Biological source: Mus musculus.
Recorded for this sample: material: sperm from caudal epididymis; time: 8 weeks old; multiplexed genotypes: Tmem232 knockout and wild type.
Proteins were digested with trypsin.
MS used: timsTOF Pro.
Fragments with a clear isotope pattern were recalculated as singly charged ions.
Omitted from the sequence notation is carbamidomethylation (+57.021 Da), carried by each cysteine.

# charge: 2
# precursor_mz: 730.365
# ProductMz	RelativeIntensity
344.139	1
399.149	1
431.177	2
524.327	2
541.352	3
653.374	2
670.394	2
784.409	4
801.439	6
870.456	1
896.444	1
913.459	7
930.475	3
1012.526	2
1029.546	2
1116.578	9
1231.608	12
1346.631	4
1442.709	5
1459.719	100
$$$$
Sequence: LDDSVEMEIRPR, 99%
Modifications: none
Monoisotopic mass: 1458.7137 Da
Explained intensity: 95%
Bond coverage: 8 of 11
Species: Mus musculus
Cleavage: one end was not made by the enzyme
Order taken from the database: I9-R12
Peaks accounted for:
b3 344.139
b4 431.177
y4-NH3 524.327
y4 541.352
y5-NH3 653.374
y5 670.394
y6-NH3 784.409
y6 801.439
y7-NH3 913.459
y7 930.475
y8-NH3 1012.526
y8 1029.546
y9 1116.578
y10 1231.608
y11 1346.631
precursor 1459.719